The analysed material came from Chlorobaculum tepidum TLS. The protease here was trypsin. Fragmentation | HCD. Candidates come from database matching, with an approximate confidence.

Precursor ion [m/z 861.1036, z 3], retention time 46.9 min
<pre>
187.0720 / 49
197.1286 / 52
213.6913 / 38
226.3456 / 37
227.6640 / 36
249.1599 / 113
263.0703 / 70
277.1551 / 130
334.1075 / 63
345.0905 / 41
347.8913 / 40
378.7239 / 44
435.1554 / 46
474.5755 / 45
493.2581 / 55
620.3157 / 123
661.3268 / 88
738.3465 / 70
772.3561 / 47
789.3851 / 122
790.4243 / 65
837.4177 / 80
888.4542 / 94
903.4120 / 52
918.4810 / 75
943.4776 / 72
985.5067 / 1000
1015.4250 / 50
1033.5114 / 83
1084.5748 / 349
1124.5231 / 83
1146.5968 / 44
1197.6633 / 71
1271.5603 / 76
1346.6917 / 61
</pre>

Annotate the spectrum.
* 661.3268 = y5
* 789.3851 = y6
* 888.4542 = y7
* 985.5067 = y8
* 493.2581 = y8++
* 1084.5748 = y9
* 1197.6633 = y10
* 277.1551 = b2
* 738.3465 = b6
* 837.4177 = b7
* 1124.5231 = b10
* 1271.5603 = b11
* 772.3561 = y6-NH3
* 249.1599 = a2
* 187.0720 = internal EG
* 197.1286 = internal VP
* 263.0703 = internal DM[+15.9949]
* 334.1075 = internal ADM[+15.9949]
* 435.1554 = internal TADM[+15.9949]

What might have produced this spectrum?
YLFEGQVTADM[+15.9949]LIVPVQQEQTR (0.99)

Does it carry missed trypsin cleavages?
Zero missed sites.

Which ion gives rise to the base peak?
The signal at m/z 985.5067 corresponds to y8, namely the last 8 residues (PVQQEQTR), charge 1+.

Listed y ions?
y5, y6, y7, y8, y9 and y10.

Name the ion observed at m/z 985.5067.
Peak at m/z 985.5067, assigned y8: the last 8 residues (PVQQEQTR), charge 1+.